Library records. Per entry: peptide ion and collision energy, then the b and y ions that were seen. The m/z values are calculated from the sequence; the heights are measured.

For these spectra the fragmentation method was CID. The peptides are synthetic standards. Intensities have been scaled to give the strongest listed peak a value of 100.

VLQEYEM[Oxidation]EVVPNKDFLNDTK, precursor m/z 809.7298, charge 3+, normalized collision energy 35
248.160 6 y2
341.218 10 b3
363.187 1 y3
369.195 1 y6++
426.709 1 y7++
470.261 8 b4
477.230 2 y4
490.756 3 y8++
547.777 3 y9++
590.314 3 y5
596.304 100 y10++
633.324 6 b5
645.838 44 y11++
737.383 6 y6
759.894 10 y13++
762.367 4 b6
788.390 8 b13++
833.411 21 y14++
845.903 1 b14++
852.410 6 y7
897.933 48 y15++
909.402 7 b7
975.979 3 b16++
980.505 41 y8
1038.445 5 b8
1094.548 2 y9
1137.513 21 b9
1141.038 1 b19++
1164.557 10 y19++
1191.600 9 y10
1236.582 36 b10
1290.669 1 y11
1333.634 1 b11
1389.737 1 y12
1447.677 1 b12
1518.780 1 y13
1665.815 1 y14
1950.952 1 b16

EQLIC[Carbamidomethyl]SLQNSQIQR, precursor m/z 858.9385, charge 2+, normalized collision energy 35
258.108 3 b2
303.178 20 y2
371.193 13 b3
416.262 26 y3
437.230 1 y7++
484.277 9 b4
493.773 1 y8++
537.289 1 y9++
544.320 22 y4
617.304 11 y10++
631.352 39 y5
644.307 6 b5
673.846 13 y11++
730.388 21 y12++
731.339 8 b6
745.395 61 y6
794.417 2 y13++
844.423 12 b7
873.454 60 y7
972.482 13 b8
986.538 21 y8
1073.570 51 y9
1086.525 9 b9
1173.557 7 b10
1233.600 100 y10
1301.615 8 b11
1346.685 18 y11
1414.699 12 b12
1459.769 6 y12
1542.758 7 b13

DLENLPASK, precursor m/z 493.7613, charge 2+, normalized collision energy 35
147.113 1 y1
229.118 37 b2
234.145 4 y2
258.163 1 y5++
305.182 4 y3
315.184 1 y6++
358.161 18 b3
379.706 10 y7++
402.235 100 y4
436.248 5 y8++
472.204 13 b4
515.319 20 y5
585.288 55 b5
629.362 60 y6
682.341 2 b6
753.378 3 b7
758.404 97 y7
840.410 5 b8
871.488 1 y8

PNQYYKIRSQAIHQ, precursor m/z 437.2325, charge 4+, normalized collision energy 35
147.076 13 y1
199.113 1 y3++
212.103 4 b2
280.488 1 y7+++
284.135 3 y2
318.182 1 y8+++
340.162 5 b3
342.177 1 y6++
355.194 4 b8+++
360.881 2 y9+++
384.205 1 b9+++
397.219 1 y3
397.695 1 b6++
415.235 5 y10+++
420.228 6 y7++
450.570 3 b11+++
454.237 1 b7++
468.257 9 y4
469.589 4 y11+++
476.770 18 y8++
488.265 3 b12+++
503.225 8 b4
512.276 13 y12+++
532.288 4 b8++
540.817 24 y9++
550.290 100 y13+++
575.804 1 b9++
596.315 1 y5
622.349 6 y10++
639.833 2 b10++
666.288 5 b5
675.352 15 b11++
683.347 3 y6
703.881 10 y11++
731.894 66 b12++
767.910 1 y12++
794.383 1 b6
800.423 1 b13++
839.448 1 y7
907.467 1 b7
952.532 1 y8
1063.568 1 b8
1080.627 1 y9
1243.691 1 y10
1278.659 1 b10
1349.696 1 b11

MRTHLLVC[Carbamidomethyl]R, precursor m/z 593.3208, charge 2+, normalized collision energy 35
175.119 10 y1
274.155 1 y4++
288.149 20 b2
320.173 4 b5++
335.150 14 y2
376.715 10 b6++
389.197 8 b3
399.226 10 y6++
426.250 9 b7++
434.218 23 y3
449.750 10 y7++
506.265 22 b8++
526.255 24 b4
527.801 21 y8++
547.302 100 y4
639.340 22 b5
660.386 30 y5
752.424 29 b6
797.445 45 y6
851.492 43 b7
898.493 76 y7
1011.523 19 b8

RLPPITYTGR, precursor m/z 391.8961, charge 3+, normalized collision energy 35
167.098 1 y3++
175.119 8 y1
184.126 18 b3++
232.653 96 b4++
248.629 30 y4++
270.192 16 b2
289.195 39 b5++
299.153 73 y5++
333.188 51 y3
339.719 100 b6++
355.695 4 y6++
367.245 31 b3
404.222 2 y7++
421.250 11 b7++
452.748 3 y8++
464.298 7 b4
471.774 32 b8++
496.251 63 y4
509.290 2 y9++
577.382 65 b5
597.299 84 y5
678.430 15 b6
710.383 2 y6
807.436 1 y7
841.493 1 b7
999.562 1 b9

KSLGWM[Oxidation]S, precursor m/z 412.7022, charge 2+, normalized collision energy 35
216.134 7 b2
253.085 47 y2
329.218 25 b3
360.181 100 b6++
386.240 10 b4
439.165 6 y3
496.186 26 y4
572.319 60 b5
609.270 11 y5
696.302 2 y6
719.354 62 b6

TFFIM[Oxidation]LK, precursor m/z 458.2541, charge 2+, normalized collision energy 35
147.113 1 y1
249.123 32 b2
260.197 1 y2
334.196 1 y5++
396.192 5 b3
407.232 4 y3
407.730 4 y6++
509.276 1 b4
520.316 8 y4
656.311 1 b5
667.385 100 y5
769.395 1 b6
814.453 1 y6

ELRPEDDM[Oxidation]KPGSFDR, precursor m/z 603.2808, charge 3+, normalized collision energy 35
175.119 2 y1
200.121 2 b3++
219.111 1 y3++
243.134 1 b2
290.146 1 y2
291.138 1 y5++
313.169 1 b5++
339.664 10 y6++
370.682 1 b6++
399.235 5 b3
403.711 6 y7++
428.196 4 b7++
437.214 2 y3
477.229 53 y8++
496.288 1 b4
501.713 5 b8++
524.246 11 y4
534.743 20 y9++
565.761 3 b9++
581.268 6 y5
592.256 8 y10++
614.287 2 b10++
625.330 4 b5
678.321 100 y6
686.314 1 b12++
705.304 5 y12++
740.357 17 b6
783.354 2 y13++
806.416 3 y7
817.362 20 b14++
855.384 38 b7
953.451 1 y8
1002.420 17 b8
1068.478 1 y9
1130.515 2 b9

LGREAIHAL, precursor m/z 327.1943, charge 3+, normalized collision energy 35
132.102 5 y1
164.111 1 b3++
171.113 1 b2
203.139 8 y2
227.145 1 y4++
228.632 3 b4++
262.663 1 y5++
264.150 2 b5++
320.692 1 b6++
327.184 1 y6++
327.214 1 b3
340.198 3 y3
389.222 35 b7++
405.235 7 y7++
424.741 54 b8++
433.746 100 y8++
453.282 6 y4
456.257 1 b4
524.319 2 y5
527.294 2 b5
640.378 2 b6
653.362 1 y6
777.437 1 b7

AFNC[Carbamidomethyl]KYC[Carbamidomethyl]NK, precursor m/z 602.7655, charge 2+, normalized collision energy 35
219.113 2 b2
261.156 5 y2
311.144 3 b5++
333.156 2 b3
421.186 12 y3
436.691 7 y6++
472.691 6 b7++
493.186 5 b4
493.713 42 y7++
529.713 14 b8++
567.247 25 y8++
584.250 100 y4
621.281 3 b5
712.345 12 y5
784.345 6 b6
872.375 10 y6
944.375 6 b7
986.418 13 y7
1058.418 8 b8
1133.487 1 y8

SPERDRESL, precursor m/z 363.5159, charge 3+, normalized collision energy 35
132.102 6 y1
185.092 5 b2
219.134 2 y2
235.622 2 b4++
252.642 1 y4++
293.135 3 b5++
310.156 1 y5++
314.135 5 b3
348.177 38 y3
371.186 1 b6++
388.206 5 y6++
435.707 6 b7++
452.728 49 y7++
470.236 31 b4
479.223 44 b8++
501.254 100 y8++
504.278 2 y4
585.263 1 b5
619.305 1 y5